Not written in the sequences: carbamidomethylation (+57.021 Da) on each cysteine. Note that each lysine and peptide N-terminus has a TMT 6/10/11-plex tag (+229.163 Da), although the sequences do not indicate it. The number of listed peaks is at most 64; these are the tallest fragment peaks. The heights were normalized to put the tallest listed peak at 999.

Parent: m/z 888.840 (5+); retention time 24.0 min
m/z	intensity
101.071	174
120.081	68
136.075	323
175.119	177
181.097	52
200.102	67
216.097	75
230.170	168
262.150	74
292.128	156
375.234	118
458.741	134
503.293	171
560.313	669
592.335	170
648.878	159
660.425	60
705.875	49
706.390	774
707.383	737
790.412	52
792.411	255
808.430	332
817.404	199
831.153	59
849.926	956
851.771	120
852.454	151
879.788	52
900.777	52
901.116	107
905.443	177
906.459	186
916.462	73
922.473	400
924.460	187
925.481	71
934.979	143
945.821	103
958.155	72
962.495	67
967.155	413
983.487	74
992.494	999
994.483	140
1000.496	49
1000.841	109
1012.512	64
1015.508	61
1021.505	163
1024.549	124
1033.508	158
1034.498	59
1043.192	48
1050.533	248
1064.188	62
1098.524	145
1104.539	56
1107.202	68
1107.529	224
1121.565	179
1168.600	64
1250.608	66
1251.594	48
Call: ASATRPEIQLDGDDLGDPDKM(+15.99)AQYQEAQNTFGGALSR
ID confidence: confident, 99%
Elemental formula: C182[13C]8H301N51[15N]2O67S
Share of listed intensity explained: 84%
Bond coverage: 25 of 36
Organism: Qipengyuania flava
Neutral mass: 4439.164 Da
Residues the ladder does not order: A1-Q9, G12-D13, P18-D19, G33-A34
Fragment matches:
101.071	Q immonium
120.081	F immonium
136.075	Y immonium
175.119	y1
200.102	int(AQ)
216.097	int(NT)
230.170	cleaved tag
262.150	y2
292.128	int(QY)
375.234	y3
503.293	y5
560.313	y6
592.335	b9++
648.878	b10++
706.390	b11++
707.383	y7
790.412	y8-H2O
792.411	b13++
808.430	y8
849.926	b14++
851.771	b20+++
900.777	b21+++
901.116	b21+++ M+1
905.443	y9-NH3
906.459	b15++
922.473	y9
924.460	b22+++
925.481	b7-NH3
934.979	b16++
967.155	b23+++
983.487	b17-H2O++
992.494	b17++
1021.505	b24+++
1033.508	y10-NH3
1050.533	y10
1064.188	b25+++
1098.524	b19++
1104.539	y11-NH3
1107.202	b26+++
1107.529	b26+++ M+1
1121.565	y11
1250.608	y12

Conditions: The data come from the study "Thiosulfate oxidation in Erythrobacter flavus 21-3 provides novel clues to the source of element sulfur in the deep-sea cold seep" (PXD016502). The specimen is from Qipengyuania flava. Sample conditions: strain: 21-3; genome: CP032228; material: cells; genotype: wild type; medium: 2216E marine broth in artificial seawater. The enzyme used for digestion was trypsin. Spectra were acquired by HCD fragmentation; the instrument was Q Exactive Plus.